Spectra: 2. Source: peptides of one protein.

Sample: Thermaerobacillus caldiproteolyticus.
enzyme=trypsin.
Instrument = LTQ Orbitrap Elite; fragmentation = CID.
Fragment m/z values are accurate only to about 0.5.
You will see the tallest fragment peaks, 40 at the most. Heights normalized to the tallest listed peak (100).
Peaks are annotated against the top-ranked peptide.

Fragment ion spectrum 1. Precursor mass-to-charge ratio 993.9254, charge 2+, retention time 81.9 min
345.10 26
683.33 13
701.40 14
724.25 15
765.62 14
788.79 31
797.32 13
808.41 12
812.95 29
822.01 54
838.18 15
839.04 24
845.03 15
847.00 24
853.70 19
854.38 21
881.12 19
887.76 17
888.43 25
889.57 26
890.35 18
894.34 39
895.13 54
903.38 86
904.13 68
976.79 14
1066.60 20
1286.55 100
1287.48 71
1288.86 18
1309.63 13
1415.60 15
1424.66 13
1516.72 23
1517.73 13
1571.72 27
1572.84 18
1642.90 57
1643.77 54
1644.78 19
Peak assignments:
mz,ion
345.10,y2 +YY
1286.55,y11
1415.60,y12 +E
1516.72,y13 +T
701.40,b6
1066.60,b9 +PHM
1309.63,b12 +GGE
1424.66,b13 +D
1571.72,b14 +F
1642.90,b15 +A
822.01,b15++
683.33,b6-H2O
903.38,b16++ or y8-H2O
1287.48,y11 isotope
1517.73,y13 isotope
1572.84,b14 isotope
1643.77,b15 isotope
Top hit: IVEETEPHMGGEDFAYY, probability 0.99

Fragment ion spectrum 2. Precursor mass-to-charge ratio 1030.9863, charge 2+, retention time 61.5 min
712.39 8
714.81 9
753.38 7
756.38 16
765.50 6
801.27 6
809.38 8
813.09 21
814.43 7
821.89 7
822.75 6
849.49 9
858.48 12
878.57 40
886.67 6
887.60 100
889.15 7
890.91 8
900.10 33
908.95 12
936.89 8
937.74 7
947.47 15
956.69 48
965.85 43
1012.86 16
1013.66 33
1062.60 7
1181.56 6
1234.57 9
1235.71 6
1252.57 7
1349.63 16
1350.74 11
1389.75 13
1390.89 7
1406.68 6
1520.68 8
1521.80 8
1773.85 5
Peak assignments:
mz,ion
712.39,y7
1181.56,y11
1252.57,y12 +A
1389.75,y13 +H
1520.68,y14 +M
1773.85,y17 +PGV
887.60,y17++
936.89,y18++ +V
809.38,b8
1234.57,b12
1349.63,b13 +D
1406.68,b14 +G
858.48,b17++ +HTA
908.95,b18++ +T
965.85,b19++ +L
947.47,y9-NH3
878.57,y17-H2O++
849.49,b17-H2O++
900.10,b18-H2O++
956.69,b19-H2O++
1235.71,b12 isotope
1350.74,b13 isotope
1390.89,y13 isotope
1521.80,y14 isotope
Top hit: STVPGVMHAC[+57.0215]GHDGHTATLL, probability 0.99

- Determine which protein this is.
  Amidohydrolase (HNR31_001580, A0A7W0C050).

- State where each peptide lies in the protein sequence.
  STVPGVMHACGHDGHTATLL (94-113), IVEETEPHMGGEDFAYY (322-338).

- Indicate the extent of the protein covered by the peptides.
  37 of 391 residues; coverage 9%.